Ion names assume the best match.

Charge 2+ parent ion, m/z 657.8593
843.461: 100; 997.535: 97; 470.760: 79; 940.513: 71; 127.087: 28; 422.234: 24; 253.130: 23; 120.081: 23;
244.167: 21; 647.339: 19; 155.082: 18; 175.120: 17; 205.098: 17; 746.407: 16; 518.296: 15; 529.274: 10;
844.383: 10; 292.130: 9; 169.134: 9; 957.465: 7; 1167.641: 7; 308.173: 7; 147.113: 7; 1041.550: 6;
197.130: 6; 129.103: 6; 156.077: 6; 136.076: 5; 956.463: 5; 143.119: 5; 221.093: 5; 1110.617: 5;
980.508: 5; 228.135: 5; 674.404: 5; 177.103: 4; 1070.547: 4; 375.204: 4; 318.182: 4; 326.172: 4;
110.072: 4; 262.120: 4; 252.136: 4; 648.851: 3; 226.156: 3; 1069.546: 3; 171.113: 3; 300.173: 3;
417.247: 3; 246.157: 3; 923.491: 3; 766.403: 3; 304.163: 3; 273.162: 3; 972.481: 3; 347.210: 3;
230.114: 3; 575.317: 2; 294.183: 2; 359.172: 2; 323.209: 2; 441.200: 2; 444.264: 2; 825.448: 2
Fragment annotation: {"175.120": "y1", "304.163": "y2", "417.247": "y3", "518.296": "y4", "647.339": "y5", "746.407": "y6", "843.461": "y7", "422.234": "y7++", "940.513": "y8", "470.760": "y8++", "997.535": "y9", "1110.617": "y10", "1167.641": "y11", "205.098": "b2", "318.182": "b3", "375.204": "b4", "825.448": "y7-H2O", "923.491": "y8-NH3", "980.508": "y9-NH3", "575.317": "y11-H2O++", "300.173": "b3-H2O", "177.103": "a2", "347.210": "a4", "648.851": "parent-H2O++", "127.087": "internal GP-CO", "143.119": "internal GI-CO", "155.082": "internal GP", "169.134": "internal PV-CO", "171.113": "internal GI", "197.130": "internal PV", "228.135": "internal GIG", "252.136": "internal GPP", "294.183": "internal PPV", "326.172": "internal PVE", "120.081": "F immonium"}
Proposed peptide: FGIGPPVETIQ[Deamidated]R, probability 0.99
Modified residues: deamidation on Q11 | Elemental formula: C60H95N15O18 | Share of listed intensity explained: 78% | Backbone bonds with an ion: 11 of 11 | Species: Homo sapiens | Order taken from the database: none

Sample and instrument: The sample was sourced from Homo sapiens. Experimental condition: clinical group: histologically normal; time: adult; material: heart; extract: basic reversed-phase peptide fractionation; method: basic reversed-phase fractionation, LTQ Orbitrap Velos; fraction: 13. The enzyme used for digestion was trypsin. The data were collected using HCD fragmentation.